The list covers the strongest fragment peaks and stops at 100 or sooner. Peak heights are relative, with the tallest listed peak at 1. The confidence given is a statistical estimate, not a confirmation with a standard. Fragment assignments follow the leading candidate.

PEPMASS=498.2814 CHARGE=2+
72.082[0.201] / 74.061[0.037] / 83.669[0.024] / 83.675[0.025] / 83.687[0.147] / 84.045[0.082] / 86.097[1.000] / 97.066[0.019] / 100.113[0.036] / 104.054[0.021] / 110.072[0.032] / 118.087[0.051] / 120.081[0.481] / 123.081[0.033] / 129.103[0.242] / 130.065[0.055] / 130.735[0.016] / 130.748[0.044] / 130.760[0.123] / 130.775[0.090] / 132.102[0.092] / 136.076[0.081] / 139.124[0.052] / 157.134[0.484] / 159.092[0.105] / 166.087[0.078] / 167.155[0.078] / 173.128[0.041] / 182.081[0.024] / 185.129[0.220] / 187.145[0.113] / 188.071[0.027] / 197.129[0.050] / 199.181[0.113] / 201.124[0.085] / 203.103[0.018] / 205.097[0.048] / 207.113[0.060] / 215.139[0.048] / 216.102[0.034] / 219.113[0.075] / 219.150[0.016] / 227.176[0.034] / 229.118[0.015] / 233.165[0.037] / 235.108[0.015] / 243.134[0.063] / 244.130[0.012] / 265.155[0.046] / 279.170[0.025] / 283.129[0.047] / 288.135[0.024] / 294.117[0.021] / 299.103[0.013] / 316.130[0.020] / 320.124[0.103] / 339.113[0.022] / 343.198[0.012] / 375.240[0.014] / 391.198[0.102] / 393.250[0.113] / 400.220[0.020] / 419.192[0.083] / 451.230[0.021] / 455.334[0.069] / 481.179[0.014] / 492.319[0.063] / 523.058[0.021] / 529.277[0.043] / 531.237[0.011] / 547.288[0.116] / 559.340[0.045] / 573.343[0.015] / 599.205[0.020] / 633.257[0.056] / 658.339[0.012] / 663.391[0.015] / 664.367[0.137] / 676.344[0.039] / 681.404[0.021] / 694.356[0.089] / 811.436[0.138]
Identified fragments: {"118.087": "y1 +V", "265.155": "y2 +F", "393.250": "y3 +K", "492.319": "y4 +V", "664.367": "y6 +GD", "811.436": "y7 +F", "185.129": "b2 +AL", "375.240": "y3-H2O", "157.134": "a2", "205.097": "internal FG", "320.124": "internal FGD", "343.198": "internal DVK", "400.220": "internal GDVK", "419.192": "internal FGDV", "72.082": "Imm-V", "86.097": "Imm-L/I", "120.081": "Imm-F"}
Top hit: ALFGDVKFV
Conf.: very strong, 99%
Modified residues: none; Mass error: -0.5 ppm; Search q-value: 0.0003; Species: Homo sapiens; Observed mass: 994.548 Da

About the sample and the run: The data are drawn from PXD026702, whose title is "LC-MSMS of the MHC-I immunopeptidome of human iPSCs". This one is from Homo sapiens. Prep note: protease digestion skipped. Instrument of acquisition: Q Exactive HF.